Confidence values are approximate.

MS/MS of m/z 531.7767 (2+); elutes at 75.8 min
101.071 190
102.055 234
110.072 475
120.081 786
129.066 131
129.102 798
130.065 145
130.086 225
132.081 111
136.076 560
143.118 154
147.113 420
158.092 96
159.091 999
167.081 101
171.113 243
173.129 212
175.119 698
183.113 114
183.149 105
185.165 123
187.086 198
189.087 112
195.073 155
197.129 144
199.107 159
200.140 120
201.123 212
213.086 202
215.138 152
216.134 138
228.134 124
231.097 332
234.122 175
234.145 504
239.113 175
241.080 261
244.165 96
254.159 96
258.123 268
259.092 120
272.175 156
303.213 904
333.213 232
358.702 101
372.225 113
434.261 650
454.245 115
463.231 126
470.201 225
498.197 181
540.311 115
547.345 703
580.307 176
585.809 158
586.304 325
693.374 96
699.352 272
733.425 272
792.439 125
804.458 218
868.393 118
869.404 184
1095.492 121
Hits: {"EEAWITVSK": 0.99}
Precursor mass error: -0.4 ppm
Share of listed intensity explained: 39%
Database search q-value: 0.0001
Protein match: Cytochrome P450 20A1 (Cyp20a1, Q8BKE6)
Organism: Mus musculus
Measured neutral mass: 1061.539 Da
Stretches of unproven order: none
Fragment assignments: 102.055 a1 | 129.102 y1-H2O | 130.086 y1-NH3 | 147.113 y1 | 159.091 imm(W) | 216.134 y2-H2O | 231.097 a2 | 234.145 y2 | 241.080 b2-H2O | 259.092 b2 | 333.213 y3 | 358.702 y6-NH3²⁺ | 434.261 y4 | 498.197 b4-H2O | 547.345 y5 | 733.425 y6 | 804.458 y7

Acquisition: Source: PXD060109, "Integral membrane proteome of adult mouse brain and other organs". The sample derives from Mus musculus. Experimental condition: genotype: wild type; material: spleen; extract: integral membrane fraction (carbonate-extracted); time: adult. Proteins were digested with trypsin.